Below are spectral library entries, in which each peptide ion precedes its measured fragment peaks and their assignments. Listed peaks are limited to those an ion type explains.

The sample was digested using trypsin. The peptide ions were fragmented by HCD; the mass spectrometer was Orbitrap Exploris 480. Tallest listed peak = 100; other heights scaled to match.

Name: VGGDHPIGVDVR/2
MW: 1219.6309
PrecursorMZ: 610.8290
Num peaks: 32
110.072 12 Imm-H
129.103 7 a2
175.120 10 y1
253.095 2 internal DH
257.165 2 y2-NH3
274.189 100 y2
329.148 2 b4
367.139 5 internal GGDH
378.229 3 y7^2
389.218 2 y3
437.754 2 y8-H2O^2
438.212 29 a5
446.756 8 y8^2
448.194 2 b5-H2O
466.207 39 b5
482.264 6 internal PIGVD
504.273 2 y9^2
532.786 4 y10^2
545.310 9 y5
561.292 11 y11^2
563.265 3 b6
601.821 9 precursor-H2O^2
648.356 4 a7
658.393 5 y6
676.346 6 b7
733.366 2 b8
738.423 2 y7-NH3
755.446 77 y7
832.440 3 b9
892.511 4 y8
929.452 2 b10-H2O
947.465 48 b10
ID confidence: 99%

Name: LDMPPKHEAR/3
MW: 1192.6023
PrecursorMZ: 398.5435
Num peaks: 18
104.053 29 Imm-M
110.072 7 Imm-H
175.120 5 y1
201.125 10 a2
226.156 4 internal PK
229.120 12 b2
246.158 12 y2
256.634 5 y4^2
323.209 5 internal PPK
369.209 27 y6^2
375.198 4 y3
417.735 100 y7^2
483.256 15 y8^2
512.260 20 y4
540.768 8 y9^2
640.354 6 y5
737.410 47 y6
834.466 12 y7
ID confidence: 99%

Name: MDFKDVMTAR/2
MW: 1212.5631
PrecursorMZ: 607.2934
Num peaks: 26
104.053 12 Imm-M
120.081 26 Imm-F
158.093 6 y1-NH3
175.120 9 y1
219.081 7 a2
246.157 3 y2
247.076 24 b2
276.172 13 internal FK
347.205 6 y3
391.198 5 internal DFK
394.143 4 b3
402.211 3 y7-NH3^2
410.723 16 y7^2
478.247 20 y4
484.257 33 y8^2
541.771 15 y9^2
577.315 31 y5
598.285 4 precursor-H2O^2
619.260 2 b5-H2O
637.266 6 b5
675.318 2 y6-NH3
692.343 100 y6
736.332 3 b6
820.439 31 y7
967.508 16 y8
1082.535 12 y9
ID confidence: 99%